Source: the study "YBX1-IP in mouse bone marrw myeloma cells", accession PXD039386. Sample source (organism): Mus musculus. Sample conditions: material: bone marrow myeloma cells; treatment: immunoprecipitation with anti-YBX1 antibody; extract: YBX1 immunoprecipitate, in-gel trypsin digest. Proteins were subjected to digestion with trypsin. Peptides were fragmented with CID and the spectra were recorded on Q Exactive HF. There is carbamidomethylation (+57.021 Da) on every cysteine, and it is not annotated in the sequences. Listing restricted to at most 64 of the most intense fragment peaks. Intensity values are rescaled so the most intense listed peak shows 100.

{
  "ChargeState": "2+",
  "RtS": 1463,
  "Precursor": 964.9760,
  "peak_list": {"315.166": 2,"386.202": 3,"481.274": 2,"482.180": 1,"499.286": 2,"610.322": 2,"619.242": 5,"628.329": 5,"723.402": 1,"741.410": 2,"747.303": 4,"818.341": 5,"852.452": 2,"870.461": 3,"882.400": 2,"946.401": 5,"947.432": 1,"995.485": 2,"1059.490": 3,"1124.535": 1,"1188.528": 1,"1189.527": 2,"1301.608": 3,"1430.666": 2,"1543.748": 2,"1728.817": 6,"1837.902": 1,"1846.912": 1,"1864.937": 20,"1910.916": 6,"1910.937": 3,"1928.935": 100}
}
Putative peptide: TVNALEIELQAQHCM(ox)R
Match confidence: 0.99
Other possibilities: none in contention
Modified residues: oxidation on M15; Elemental formula: C79H133N25O27S2; Calculated monoisotopic mass: 1927.9244 Da; Precursor error: +6.8 ppm; Intensity explained: 83%; Bond coverage: 12 of 15; Observed mass: 1927.937 Da; Order not shown by the fragments: T1-V2, C14-R16
Explained peaks: 482.180 is y3; 619.242 is y4; 747.303 is y5; 818.341 is y6; 946.401 is y7; 1059.490 is y8; 1188.528 is y9; 1301.608 is y10; 1430.666 is y11; 1543.748 is y12; 1728.817 is y14; 315.166 is b3; 386.202 is b4; 499.286 is b5; 628.329 is b6; 741.410 is b7; 870.461 is b8; 882.400 is y7-CH4SO; 995.485 is y8-CH4SO; 1124.535 is y9-CH4SO; 481.274 is b5-H2O; 610.322 is b6-H2O; 723.402 is b7-H2O; 852.452 is b8-H2O; 1928.935 is p